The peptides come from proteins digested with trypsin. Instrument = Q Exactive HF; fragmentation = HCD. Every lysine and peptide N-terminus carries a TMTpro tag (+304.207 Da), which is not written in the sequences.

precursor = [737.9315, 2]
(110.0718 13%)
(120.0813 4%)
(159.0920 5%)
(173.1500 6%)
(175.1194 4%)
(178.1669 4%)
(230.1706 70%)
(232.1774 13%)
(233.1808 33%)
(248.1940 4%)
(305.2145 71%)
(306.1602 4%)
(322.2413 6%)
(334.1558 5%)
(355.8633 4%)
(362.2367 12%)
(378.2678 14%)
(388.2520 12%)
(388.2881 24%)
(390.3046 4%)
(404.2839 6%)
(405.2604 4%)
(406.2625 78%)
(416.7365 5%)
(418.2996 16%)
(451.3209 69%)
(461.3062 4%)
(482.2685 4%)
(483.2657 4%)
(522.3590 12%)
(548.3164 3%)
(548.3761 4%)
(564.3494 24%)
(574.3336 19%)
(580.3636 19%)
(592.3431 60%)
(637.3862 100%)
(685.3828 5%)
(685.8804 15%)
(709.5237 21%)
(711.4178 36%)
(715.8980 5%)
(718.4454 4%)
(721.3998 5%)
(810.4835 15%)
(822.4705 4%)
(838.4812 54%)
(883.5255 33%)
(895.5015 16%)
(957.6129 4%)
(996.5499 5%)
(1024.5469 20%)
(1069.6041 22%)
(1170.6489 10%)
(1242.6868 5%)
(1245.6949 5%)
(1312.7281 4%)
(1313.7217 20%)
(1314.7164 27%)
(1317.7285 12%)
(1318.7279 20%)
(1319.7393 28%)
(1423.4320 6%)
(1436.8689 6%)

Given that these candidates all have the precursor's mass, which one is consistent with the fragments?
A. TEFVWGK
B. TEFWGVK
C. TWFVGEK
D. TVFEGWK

Option: C; peptide: TWFVGEK. For the b and y ions, the match counts are 4 for A, 4 for B, 10 for C and 4 for D.

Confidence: 95%
Fragment annotation: 637.3862 y3, 406.2625 b1, 305.2145 cleaved tag, 451.3209 y1, 592.3431 b2, 838.4812 b4, 711.4178 a3, 883.5255 y5, 564.3494 a2, 1069.6041 y6, 1024.5469 b6, 580.3636 y2, 574.3336 b2-H2O, 895.5015 b5, 810.4835 a4, 378.2678 a1, 334.1558 int. WF, 996.5499 a6, 159.0920 immonium W, 721.3998 b3-H2O, 306.1602 int. WF-CO, 120.0813 immonium F, 718.4454 y4-H2O